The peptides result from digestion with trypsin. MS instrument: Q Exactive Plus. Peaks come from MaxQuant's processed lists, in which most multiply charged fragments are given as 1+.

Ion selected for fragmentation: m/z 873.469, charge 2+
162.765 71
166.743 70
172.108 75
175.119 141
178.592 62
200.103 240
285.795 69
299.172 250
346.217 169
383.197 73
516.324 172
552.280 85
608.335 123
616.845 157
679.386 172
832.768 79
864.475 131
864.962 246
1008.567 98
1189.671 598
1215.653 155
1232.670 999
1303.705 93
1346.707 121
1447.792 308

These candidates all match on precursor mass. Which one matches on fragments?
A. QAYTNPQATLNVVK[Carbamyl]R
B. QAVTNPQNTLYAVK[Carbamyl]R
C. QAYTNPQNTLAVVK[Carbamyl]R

Candidate B: QAVTNPQNTLYAVK[Carbamyl]R.

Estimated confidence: 90%
Fragment ions: 172.108 a2; 175.119 y1; 200.103 b2; 299.172 b3; 346.217 y2; 383.197 b4-NH3; 516.324 y4; 608.335 y10-NH3++; 616.845 y10++; 679.386 y5; 864.475 precursor-H2O++; 864.962 precursor-NH3++; 1215.653 y10-NH3; 1232.670 y10; 1346.707 y11; 1447.792 y12